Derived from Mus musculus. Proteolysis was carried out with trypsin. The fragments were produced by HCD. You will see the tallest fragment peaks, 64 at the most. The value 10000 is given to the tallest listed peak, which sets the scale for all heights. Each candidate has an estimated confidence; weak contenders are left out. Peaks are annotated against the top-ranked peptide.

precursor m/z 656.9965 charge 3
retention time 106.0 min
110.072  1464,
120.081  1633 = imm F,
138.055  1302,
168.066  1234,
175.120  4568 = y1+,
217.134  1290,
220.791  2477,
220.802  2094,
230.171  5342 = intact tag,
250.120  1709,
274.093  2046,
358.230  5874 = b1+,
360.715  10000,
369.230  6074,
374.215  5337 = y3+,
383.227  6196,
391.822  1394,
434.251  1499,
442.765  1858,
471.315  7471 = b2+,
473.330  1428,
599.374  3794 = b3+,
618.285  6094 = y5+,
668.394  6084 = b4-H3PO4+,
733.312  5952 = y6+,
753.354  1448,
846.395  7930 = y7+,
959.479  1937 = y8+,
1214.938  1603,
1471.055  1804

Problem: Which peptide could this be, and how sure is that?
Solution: (+229.16)-QLQS(+79.97)PFILDEDQAR (99%)

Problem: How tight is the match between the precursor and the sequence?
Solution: The calculated m/z comes out at 656.9925, for an error of +6.1 ppm.